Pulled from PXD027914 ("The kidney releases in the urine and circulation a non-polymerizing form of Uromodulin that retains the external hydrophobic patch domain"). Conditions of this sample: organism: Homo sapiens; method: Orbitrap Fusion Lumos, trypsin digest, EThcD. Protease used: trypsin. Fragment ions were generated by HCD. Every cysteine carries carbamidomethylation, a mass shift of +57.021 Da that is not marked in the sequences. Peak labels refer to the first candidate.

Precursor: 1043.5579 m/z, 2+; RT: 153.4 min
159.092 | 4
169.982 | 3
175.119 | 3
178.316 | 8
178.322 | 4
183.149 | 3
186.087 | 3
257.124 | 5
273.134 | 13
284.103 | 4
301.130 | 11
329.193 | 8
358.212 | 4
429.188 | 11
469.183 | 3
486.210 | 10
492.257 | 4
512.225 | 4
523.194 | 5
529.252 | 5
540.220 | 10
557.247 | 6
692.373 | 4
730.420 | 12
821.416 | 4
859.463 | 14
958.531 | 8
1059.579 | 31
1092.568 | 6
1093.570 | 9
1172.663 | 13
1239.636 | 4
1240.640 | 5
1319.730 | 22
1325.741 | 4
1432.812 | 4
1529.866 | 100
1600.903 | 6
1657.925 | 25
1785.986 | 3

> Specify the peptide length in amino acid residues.
19 residues in total.

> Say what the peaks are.
- 159.092: Imm-W
- 175.119: y1
- 186.087: internal QG
- 257.124: internal QGA
- 273.134: a2
- 284.103: b2-17
- 301.130: b2
- 358.212: y3-17
- 429.188: b3
- 469.183: b4-17
- 486.210: b4
- 529.252: a5
- 540.220: b5-17
- 557.247: b5
- 730.420: y7
- 859.463: y8
- 958.531: y9
- 1059.579: y10
- 1172.663: y11
- 1319.730: y12
- 1432.812: y13
- 1529.866: y14
- 1600.903: y15
- 1657.925: y16
- 1785.986: y17

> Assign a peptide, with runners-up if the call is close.
NWQGAPIFITVEGANILSR [99%]
Another precursor seems to contribute: VGSGGVM(+15.99)LPNHAPLVIAEQFGTLESLYPGR (3+), giving y3 329.193, y4 492.257, y6 692.373, y7 821.416, y10 1092.568, y11 1239.636